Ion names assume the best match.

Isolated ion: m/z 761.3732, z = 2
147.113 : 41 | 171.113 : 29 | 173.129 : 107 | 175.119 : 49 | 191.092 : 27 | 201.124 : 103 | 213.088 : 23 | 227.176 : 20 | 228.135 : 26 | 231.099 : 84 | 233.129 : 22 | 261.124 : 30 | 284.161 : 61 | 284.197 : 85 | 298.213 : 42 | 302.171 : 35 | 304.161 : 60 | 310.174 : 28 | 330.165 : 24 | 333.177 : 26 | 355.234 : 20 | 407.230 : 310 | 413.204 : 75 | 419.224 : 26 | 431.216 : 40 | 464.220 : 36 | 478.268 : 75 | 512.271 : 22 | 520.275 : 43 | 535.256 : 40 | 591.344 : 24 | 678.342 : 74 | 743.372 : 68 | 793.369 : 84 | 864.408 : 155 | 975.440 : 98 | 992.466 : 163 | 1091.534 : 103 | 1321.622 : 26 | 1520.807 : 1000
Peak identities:
* 147.113 = y(1)
* 419.224 = y(4)
* 520.275 = y(5)
* 678.342 = y(7)
* 793.369 = y(8)
* 864.408 = y(9)
* 992.466 = y(10)
* 1091.534 = y(11)
* 1321.622 = y(13)
* 201.124 = b(2)
* 302.171 = b(3)
* 431.216 = b(4)
* 975.440 = y(10)-NH3
* 284.161 = b(3)-H2O
* 413.204 = b(4)-H2O
* 512.271 = b(5)-H2O
* 173.129 = a(2)
* 330.165 = internal TEV
Best match: SLTEVQADSATNSAK
P(correct): 0.99
Competing matches: n/a
Mods: none; Elemental formula: C61H104N18O27; Precursor error: +0.0 ppm; Share of listed intensity explained: 38%; Bonds covered: 10 of 14; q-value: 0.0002; Protein's organism: Streptomyces rimosus; Neutral mass: 1520.732 Da; Order taken from the database: S1-L2, S9-A10, N12-A14

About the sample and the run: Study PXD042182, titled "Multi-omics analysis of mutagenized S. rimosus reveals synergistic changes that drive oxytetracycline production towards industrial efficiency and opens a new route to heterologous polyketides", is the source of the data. Biological source: Streptomyces rimosus subsp. rimosus. Sample details: material: cells. enzyme=trypsin. The experiment used Q Exactive HF as its mass spectrometer. Charge deconvolution was applied to those fragments whose charge was readable.